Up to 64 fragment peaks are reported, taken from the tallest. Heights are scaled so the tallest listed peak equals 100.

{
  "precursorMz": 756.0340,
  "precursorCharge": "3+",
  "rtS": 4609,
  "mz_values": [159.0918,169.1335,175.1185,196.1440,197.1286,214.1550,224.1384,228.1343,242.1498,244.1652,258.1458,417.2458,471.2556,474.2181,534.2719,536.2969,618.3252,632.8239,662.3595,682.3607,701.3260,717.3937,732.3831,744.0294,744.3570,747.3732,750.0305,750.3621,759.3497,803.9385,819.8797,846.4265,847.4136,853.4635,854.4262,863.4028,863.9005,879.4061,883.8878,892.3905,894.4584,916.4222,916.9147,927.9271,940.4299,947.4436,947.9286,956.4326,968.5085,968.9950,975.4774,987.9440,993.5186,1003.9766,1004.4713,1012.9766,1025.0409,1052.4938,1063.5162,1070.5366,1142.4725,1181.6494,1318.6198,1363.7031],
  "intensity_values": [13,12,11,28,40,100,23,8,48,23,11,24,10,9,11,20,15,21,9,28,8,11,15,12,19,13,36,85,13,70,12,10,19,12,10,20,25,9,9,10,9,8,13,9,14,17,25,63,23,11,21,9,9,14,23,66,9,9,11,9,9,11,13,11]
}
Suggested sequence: QIIGESGLNVIAADDLSDAAQK, carrying a calcium ion in place of two protons (+37.947 Da) at an undetermined site
Conf.: 0.40
Matched peaks: a(2) (214.1550), b(2)-H2O (224.1384), int LN (228.1343), b(2) (242.1498), y(2)-NH3 (258.1458), y(4) (417.2458), y(7) (732.3831), p-H2O+++ (750.0305), p-NH3+++ (750.3621), y(16)++ (819.8797), y(8) (847.4136), y(17)++ (863.4028), y(17)++ iso1 (863.9005), b(9)-H2O (894.4584), y(18)++ (927.9271), y(19)-NH3++ (947.9286), y(19)++ (956.4326), y(20)-H2O++ (1003.9766), y(20)-NH3++ (1004.4713), y(20)++ (1012.9766), y(11) (1142.4725)

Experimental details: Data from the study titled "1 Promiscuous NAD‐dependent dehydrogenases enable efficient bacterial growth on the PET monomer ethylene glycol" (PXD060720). The sample analysed here came from Paracoccus denitrificans SD1. Sample details: material: cells. Protein cleavage by trypsin. Instrument: Orbitrap Exploris 480; fragmentation: HCD.